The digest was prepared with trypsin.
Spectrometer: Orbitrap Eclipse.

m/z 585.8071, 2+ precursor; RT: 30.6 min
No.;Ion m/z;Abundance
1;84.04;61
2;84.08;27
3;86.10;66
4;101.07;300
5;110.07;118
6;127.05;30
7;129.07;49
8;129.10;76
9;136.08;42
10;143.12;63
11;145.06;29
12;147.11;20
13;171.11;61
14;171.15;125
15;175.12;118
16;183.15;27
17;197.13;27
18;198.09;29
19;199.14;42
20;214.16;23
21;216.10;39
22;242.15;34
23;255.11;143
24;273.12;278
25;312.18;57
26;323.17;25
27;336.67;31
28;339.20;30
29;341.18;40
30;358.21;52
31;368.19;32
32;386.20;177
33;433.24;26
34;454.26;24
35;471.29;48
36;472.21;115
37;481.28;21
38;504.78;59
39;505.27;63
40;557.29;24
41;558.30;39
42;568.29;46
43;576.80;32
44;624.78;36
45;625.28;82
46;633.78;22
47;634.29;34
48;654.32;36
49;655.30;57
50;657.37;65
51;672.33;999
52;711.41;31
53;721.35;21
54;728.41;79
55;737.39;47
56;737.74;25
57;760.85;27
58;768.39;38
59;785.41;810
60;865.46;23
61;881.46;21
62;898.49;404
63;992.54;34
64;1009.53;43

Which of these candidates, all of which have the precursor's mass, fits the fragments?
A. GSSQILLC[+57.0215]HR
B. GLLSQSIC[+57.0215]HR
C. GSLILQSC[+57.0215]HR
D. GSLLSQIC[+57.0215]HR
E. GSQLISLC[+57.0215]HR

Option E: GSQLISLC[+57.0215]HR.

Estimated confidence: very strong, 99%
Fragment ions: 84.04: Q-NH3 immonium | 86.10: L/I immonium | 101.07: Q immonium | 110.07: H immonium | 127.05: b2-H2O | 145.06: b2 | 175.12: y1 | 198.09: int(SQ-H2O) | 214.16: int(QL-CO) | 216.10: int(SQ) | 242.15: int(QL) | 255.11: b3-H2O | 273.12: b3 | 312.18: y2 | 336.67: y5^2 | 358.21: a4 | 368.19: b4-H2O | 386.20: b4 | 472.21: y3 | 481.28: b5-H2O | 504.78: y8-H2O^2 | 505.27: y8-NH3^2 | 557.29: y9^2 | 576.80: precursor-H2O^2 | 654.32: y5-H2O | 655.30: y5-NH3 | 672.33: y5 | 768.39: y6-NH3 | 785.41: y6 | 881.46: y7-NH3 | 898.49: y7 | 1009.53: y8-NH3